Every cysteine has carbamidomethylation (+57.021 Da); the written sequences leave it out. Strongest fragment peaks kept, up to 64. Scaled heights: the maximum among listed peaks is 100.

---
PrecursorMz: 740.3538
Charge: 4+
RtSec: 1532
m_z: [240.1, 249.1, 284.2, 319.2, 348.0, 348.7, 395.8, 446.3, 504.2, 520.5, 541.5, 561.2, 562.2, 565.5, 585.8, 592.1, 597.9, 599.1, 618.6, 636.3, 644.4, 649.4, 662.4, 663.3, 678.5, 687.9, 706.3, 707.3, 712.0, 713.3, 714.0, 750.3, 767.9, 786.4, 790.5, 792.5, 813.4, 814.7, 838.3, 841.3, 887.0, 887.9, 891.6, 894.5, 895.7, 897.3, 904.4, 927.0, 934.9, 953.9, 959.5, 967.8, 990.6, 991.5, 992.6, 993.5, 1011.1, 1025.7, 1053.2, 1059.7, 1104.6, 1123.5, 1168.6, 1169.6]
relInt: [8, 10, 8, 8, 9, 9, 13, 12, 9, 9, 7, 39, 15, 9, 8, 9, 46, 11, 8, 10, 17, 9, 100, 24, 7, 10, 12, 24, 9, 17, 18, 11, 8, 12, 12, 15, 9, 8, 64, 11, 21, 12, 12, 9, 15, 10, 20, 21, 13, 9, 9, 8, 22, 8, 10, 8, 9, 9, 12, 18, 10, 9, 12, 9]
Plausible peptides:
1. TM(+15.99)VVHEKPDDLGRGGNEESTKTGNAGSR [0.99]
Modifications: oxidation on M2; Monoisotopic mass: 2957.3897 Da; Precursor error: -1.2 ppm; Matched intensity: 49%; Bond coverage: 13 of 27; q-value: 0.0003; Protein match: Superoxide dismutase [Cu-Zn] (SOD1, P04178); Organism: Sus scrofa; Neutral mass: 2957.386 Da
Marked peaks: 319.2: y3 | 504.2: y5 | 561.2: y6 | 662.4: y7 | 790.5: y8 | 891.6: y9 | 597.9: y18+++ | 636.3: y19+++ | 1011.1: y20++ | 1059.7: y21++ | 1123.5: y22++ | 838.3: y24+++ | 904.4: y26+++ | 249.1: b2 | 713.3: b6 | 841.3: b7 | 1168.6: b10 | 644.4: y7-H2O | 562.2: y6 iso1 | 663.3: y7 iso1 | 1169.6: b10 iso1

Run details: The sample material stems from Sus scrofa domesticus. The peptides result from digestion with trypsin. Instrument = LTQ Orbitrap Velos; fragmentation = CID. Expect fragment mass errors of up to 0.5 m/z.